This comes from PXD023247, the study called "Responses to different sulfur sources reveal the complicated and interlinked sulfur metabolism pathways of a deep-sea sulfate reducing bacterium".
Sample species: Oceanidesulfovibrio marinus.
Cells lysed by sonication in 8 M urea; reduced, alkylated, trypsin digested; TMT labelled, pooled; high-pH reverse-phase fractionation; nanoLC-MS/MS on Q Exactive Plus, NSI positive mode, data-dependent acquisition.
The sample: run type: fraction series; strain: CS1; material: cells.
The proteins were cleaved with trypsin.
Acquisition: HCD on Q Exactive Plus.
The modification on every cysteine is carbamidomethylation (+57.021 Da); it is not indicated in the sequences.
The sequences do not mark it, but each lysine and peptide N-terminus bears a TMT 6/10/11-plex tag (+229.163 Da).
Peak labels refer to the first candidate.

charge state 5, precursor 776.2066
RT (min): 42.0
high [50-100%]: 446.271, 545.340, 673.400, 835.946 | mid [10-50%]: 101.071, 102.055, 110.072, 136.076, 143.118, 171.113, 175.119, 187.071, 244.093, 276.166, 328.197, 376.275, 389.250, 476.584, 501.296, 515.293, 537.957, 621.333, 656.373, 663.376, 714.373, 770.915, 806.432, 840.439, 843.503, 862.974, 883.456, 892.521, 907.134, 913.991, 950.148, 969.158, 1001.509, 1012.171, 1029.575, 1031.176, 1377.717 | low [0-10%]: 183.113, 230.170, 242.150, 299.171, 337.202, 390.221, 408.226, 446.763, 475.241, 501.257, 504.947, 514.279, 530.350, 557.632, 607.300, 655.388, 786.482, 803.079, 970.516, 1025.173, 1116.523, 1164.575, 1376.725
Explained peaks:
y1: 175.12
y2: 276.17
y3: 389.25
y4: 446.27
y5: 545.34
y6: 673.40
y6^2: 337.20
y7: 786.48
y8: 843.50
b6^2: 390.22
b7: 892.52
b7^2: 446.76
b8: 1029.58
b8^2: 515.29
b10^2: 621.33
b11^2: 714.37
b11^3: 476.58
b12^2: 770.92
b12^3: 514.28
b13^2: 806.43
b13^3: 537.96
b14^2: 862.97
b22^3: 840.44
b23^3: 883.46
b24^3: 907.13
b25^3: 950.15
b26^3: 969.16
b27^3: 1012.17
b28^3: 1031.18
y6-H2O: 655.39
y6-NH3: 656.37
y6-H2O^2: 328.20
int. GI-CO: 143.12
int. GI: 171.11
int. EG: 187.07
int. IQ: 242.15
int. GEG: 244.09
int. LNA: 299.17
Q immonium: 101.07
E immonium: 102.06
H immonium: 110.07
whole tag: 230.17
Call: GLNAHGIHPDWIALNNGTTHGLEAEGEGIQVGLTR
Confidence: almost certain
Modifications: only the fixed ones
Backbone bonds with an ion: 21 of 34
Precursor neutral mass: 3875.997 Da